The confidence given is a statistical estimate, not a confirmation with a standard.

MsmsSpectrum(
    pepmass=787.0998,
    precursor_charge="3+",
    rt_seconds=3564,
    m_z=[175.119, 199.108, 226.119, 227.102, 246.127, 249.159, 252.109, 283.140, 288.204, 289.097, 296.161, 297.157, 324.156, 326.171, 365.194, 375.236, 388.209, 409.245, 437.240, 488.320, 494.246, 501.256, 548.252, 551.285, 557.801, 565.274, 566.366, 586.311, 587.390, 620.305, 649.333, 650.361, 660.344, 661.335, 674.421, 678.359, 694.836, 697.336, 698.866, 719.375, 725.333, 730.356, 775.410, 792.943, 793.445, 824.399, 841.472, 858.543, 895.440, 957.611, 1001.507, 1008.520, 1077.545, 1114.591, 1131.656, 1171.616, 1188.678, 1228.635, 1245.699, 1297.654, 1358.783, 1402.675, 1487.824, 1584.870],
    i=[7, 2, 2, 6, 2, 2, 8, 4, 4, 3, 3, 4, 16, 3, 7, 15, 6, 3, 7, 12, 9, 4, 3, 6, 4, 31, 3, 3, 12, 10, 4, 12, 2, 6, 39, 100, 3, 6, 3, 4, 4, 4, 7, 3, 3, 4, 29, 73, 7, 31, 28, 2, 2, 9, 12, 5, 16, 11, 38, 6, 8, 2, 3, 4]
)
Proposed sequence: NHLEALPPEIGGC[Propionamide]VALSVLSLR
Assignment confidence: strong
Other contenders: n/a
Formula: C104H175N29O31S; Calculated mass: 2358.2730 Da; Intensity explained: 87%; Bonds covered: 18 of 21; Species: Homo sapiens; Neutral mass: 2358.278 Da
Fragment annotation:
ion	m/z
y1	175.12
y2	288.20
y3	375.24
y4	488.32
y5	587.39
y6	674.42
y8	858.54
y9	957.61
y10	1131.66
y11	1188.68
y12	1245.70
y13	1358.78
y14	1487.82
y15	1584.87
y15++	792.94
y16++	841.47
b2	252.11
b3	365.19
b5	565.27
b5++	283.14
b6	678.36
b7	775.41
b7++	388.21
b9	1001.51
b9++	501.26
b10	1114.59
b10++	557.80
b11	1171.62
b11++	586.31
b12	1228.64
b13	1402.68
b5-NH3	548.25
b6-H2O	660.34
b6-NH3	661.34
a6	650.36
internal PE-CO	199.11
internal PE	227.10
internal GGC[Propionamide]	289.10
internal PPE	324.16
internal LPPE	437.24
internal PPEIGG	551.29
y15++ M+1	793.45

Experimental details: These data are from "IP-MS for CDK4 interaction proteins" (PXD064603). Source species: Homo sapiens. Sample conditions: strain: HEK-293T; material: cells; genotype: Flag-CDK4 overexpression; treatment: anti-Flag immunoprecipitation; time: 48 h after transfection; extract: Flag M2-agarose pull-down, SDS-PAGE. The digest was prepared with trypsin. Acquisition details: instrument Orbitrap Fusion Lumos, fragmentation HCD.